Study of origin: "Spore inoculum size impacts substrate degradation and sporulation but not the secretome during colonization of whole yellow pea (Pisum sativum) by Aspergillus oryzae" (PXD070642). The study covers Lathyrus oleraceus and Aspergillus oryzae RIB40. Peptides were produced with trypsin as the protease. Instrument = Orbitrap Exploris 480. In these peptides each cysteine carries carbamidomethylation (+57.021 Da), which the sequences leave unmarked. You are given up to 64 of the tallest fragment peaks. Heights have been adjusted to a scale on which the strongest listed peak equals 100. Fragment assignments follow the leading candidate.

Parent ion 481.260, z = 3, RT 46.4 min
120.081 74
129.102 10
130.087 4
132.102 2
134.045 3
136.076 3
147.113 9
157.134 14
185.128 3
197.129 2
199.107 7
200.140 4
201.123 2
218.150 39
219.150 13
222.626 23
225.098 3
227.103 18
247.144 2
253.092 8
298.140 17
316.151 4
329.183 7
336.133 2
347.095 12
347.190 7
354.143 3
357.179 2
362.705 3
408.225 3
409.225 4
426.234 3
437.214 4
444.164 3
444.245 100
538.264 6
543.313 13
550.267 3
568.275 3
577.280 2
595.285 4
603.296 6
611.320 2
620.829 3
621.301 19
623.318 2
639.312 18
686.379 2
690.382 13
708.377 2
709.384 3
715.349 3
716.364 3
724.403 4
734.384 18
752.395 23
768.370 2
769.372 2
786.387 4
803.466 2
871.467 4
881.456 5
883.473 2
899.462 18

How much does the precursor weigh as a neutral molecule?
The expression (m/z − 1.00728) × 3 evaluates to 1440.758 Da.

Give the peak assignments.
147.113 y1 +K; 218.150 y2 +A; 347.190 y3 +E; 444.245 y4 +P; 222.626 y4++; 543.313 y5 +V; 690.382 y6 +F; 803.466 y7 +L; 185.128 b2 +AI; 437.214 b4 +DH; 538.264 b5 +T; 639.312 b6 +T; 752.395 b7 +L; 899.462 b8 +F; 129.102 y1-H2O; 130.087 y1-NH3; 200.140 y2-H2O; 201.123 y2-NH3; 329.183 y3-H2O; 426.234 y4-H2O; 621.301 b6-H2O; 734.384 b7-H2O; 881.456 b8-H2O; 157.134 a2; 724.403 a7; 871.467 a8; 197.129 internal VP; 199.107 internal PE-CO; 219.150 internal FV-CO; 225.098 internal DH-CO; 227.103 internal PE; 247.144 internal FV; 253.092 internal DH; 298.140 internal PEA; 354.143 internal DHT; 120.081 Imm-F

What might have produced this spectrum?
1. AIDHTTLFVPEAK | near certain

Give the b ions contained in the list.
b2, b4, b5, b6, b7 and b8.

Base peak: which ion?
m/z 444.245 = y4; the last 4 residues (PEAK), charge 1+.